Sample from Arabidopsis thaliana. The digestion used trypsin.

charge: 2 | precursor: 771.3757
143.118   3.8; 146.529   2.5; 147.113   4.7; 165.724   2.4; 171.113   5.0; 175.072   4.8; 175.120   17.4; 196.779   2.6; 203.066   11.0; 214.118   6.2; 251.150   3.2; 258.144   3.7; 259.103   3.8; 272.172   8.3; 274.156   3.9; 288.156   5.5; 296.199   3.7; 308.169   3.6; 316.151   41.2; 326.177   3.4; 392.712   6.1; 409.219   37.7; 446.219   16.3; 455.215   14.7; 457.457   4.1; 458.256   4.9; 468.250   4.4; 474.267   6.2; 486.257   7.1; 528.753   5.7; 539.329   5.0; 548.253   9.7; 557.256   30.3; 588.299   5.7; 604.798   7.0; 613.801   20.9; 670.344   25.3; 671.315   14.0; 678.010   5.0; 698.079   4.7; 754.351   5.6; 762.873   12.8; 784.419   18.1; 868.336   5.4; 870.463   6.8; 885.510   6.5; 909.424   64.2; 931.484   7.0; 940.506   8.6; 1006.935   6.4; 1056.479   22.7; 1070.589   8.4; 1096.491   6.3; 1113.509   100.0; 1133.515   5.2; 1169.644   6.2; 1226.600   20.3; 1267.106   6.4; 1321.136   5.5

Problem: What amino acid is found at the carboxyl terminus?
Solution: It is arginine (R).

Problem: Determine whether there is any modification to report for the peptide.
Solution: No modifications to list.

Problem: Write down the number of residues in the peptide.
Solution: It contains 13 residues.

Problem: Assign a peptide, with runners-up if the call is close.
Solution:
- SDLIGFHTFDYAR [secure, 99%]

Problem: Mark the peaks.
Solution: 1113.509 y9; 909.424 y7; 316.151 b3; 409.219 y3; 557.256 y9++; 670.344 y11++; 1056.479 y8; 613.801 y10++; 1226.600 y10; 175.120 y1; 455.215 y7++; 671.315 y5; 203.066 b2; 548.253 y9-H2O++; 486.257 b5; 604.798 y10-H2O++; 1096.491 y9-NH3; 528.753 y8++; 754.351 y6-H2O; 288.156 a3; 1133.515 b10; 171.113 internal IG; 175.072 a2; 468.250 b5-H2O; 143.118 internal IG-CO